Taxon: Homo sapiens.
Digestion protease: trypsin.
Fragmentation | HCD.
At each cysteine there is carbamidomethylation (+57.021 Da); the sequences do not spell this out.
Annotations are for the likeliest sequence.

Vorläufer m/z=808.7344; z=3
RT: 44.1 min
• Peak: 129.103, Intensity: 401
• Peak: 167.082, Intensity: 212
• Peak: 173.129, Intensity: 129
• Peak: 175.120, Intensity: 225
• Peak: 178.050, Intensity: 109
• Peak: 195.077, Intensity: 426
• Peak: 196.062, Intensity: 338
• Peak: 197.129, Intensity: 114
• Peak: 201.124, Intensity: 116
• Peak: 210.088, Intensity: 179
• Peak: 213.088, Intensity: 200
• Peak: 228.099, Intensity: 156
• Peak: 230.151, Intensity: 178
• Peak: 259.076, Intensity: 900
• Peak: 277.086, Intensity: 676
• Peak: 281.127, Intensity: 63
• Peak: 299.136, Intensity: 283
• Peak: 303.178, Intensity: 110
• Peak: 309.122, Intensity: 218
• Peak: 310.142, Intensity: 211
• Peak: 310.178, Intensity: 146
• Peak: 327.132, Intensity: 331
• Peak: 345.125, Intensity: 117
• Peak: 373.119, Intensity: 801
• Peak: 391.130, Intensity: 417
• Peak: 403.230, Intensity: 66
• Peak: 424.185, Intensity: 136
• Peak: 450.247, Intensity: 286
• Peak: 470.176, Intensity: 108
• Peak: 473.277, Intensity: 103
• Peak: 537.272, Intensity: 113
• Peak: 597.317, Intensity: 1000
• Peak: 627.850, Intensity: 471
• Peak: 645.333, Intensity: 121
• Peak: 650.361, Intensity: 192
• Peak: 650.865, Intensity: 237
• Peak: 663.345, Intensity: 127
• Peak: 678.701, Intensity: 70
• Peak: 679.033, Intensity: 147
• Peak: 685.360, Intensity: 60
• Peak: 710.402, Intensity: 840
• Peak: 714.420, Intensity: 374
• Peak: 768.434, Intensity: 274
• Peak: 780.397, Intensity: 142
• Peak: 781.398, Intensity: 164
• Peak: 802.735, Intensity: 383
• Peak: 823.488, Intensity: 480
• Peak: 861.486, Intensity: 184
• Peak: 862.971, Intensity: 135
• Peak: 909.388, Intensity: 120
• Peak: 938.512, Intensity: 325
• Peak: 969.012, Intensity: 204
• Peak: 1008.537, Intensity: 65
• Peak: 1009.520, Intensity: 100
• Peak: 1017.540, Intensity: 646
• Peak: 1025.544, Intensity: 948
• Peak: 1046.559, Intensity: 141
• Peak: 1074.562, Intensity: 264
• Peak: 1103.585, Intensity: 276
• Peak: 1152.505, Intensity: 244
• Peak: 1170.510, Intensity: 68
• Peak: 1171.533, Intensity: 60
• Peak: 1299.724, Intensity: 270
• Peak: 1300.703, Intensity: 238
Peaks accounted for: {"175.120": "y1+ +R", "303.178": "y2+ +Q", "450.247": "y3+ +F", "597.317": "y4+ +F", "710.402": "y5+ +I", "823.488": "y6+ +I", "938.512": "y7+ +D", "1025.544": "y8+ +S", "627.850": "y10++ +TK", "685.360": "y11++ +D", "862.971": "y14++ +NIK", "969.012": "y16++ +PD", "1017.540": "y17++ +P", "1074.562": "y18++ +N", "277.086": "b2+ +EM(ox)", "391.130": "b3+ +N", "1170.510": "b10+", "1008.537": "y17-H2O++", "213.088": "b2-CH4SO+", "259.076": "b2-H2O+", "327.132": "b3-CH4SO+", "373.119": "b3-H2O+", "424.185": "b4-CH4SO+", "470.176": "b4-H2O+", "909.388": "b8-H2O+", "1152.505": "b10-H2O+", "802.735": "p-H2O+++", "230.151": "internal-TK", "310.142": "internal-PPD", "473.277": "internal-KDTK", "537.272": "internal-PPDNI"}
Top hit: EM(ox)NPPDNIKDTKSDIIFFQR
Confidence: 99%
Other candidates: -
Modifications: oxidation on M2
Elemental formula: C106H166N28O35S
Calculated monoisotopic mass: 2423.1791 Da
Mass error: +0.9 ppm
Explained intensity: 64%
Source protein: Interleukin-18 (IL18, Q14116)
Precursor neutral mass: 2423.181 Da
Order taken from the database: E1-M2, P5-D6, N7-K9, T11-K12